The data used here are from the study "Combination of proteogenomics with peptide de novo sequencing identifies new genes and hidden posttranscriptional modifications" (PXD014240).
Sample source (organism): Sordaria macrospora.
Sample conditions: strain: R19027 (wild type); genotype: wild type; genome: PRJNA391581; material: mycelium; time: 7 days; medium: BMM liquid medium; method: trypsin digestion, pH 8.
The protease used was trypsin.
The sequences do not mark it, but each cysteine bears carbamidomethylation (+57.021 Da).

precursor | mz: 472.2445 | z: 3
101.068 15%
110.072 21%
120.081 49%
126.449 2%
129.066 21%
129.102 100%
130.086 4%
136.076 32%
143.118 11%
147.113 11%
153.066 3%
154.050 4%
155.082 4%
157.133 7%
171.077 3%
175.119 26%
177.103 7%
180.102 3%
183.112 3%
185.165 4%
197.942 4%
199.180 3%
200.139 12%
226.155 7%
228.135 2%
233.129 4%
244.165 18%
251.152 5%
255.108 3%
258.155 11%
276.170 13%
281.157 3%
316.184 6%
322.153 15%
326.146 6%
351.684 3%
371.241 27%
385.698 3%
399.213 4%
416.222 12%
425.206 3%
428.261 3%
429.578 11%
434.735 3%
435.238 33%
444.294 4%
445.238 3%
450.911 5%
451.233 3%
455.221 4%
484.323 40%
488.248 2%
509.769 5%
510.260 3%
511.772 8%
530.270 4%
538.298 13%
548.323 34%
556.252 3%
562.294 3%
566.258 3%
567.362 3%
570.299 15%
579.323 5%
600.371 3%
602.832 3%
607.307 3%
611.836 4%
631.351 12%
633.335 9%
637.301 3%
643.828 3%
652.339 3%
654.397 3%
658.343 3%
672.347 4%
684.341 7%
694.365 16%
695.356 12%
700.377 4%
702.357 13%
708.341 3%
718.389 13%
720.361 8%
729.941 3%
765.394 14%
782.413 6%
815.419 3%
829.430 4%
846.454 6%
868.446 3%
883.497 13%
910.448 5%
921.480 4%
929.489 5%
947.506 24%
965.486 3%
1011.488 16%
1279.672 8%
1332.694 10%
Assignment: AGFKTQSM[Oxidation]LLM[Oxidation]R
Reliability: 0.99
Runners-up: nothing close
Modified residues: oxidation on M8 and oxidation on M11
Error: +0.6 ppm
Cleavages seen: 11 of 11
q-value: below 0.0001
Neutral mass: 1413.712 Da
Stretches of unproven order: none
Peak assignments: Imm-F (120.08), b2 (129.07), y2-NH3²⁺ (153.07), y1 (175.12), y2-CH4SO (258.16), y2 (322.15), b7-H2O²⁺ (351.68), y3-CH4SO (371.24), b8-H2O²⁺ (425.21), y3 (435.24), int. KTQS (445.24), parent-CH4SO³⁺ (450.91), y4-CH4SO (484.32), b5-NH3 (488.25), y9-CH4SO²⁺ (538.30), y4 (548.32), y9²⁺ (570.30), y10-CH4SO²⁺ (611.84), b6 (633.34), y10²⁺ (643.83), y11²⁺ (672.35), y5 (695.36), b7-H2O (702.36), y6-CH4SO (718.39), b7 (720.36), y7-CH4SO (846.45), y7 (910.45), y8 (1011.49)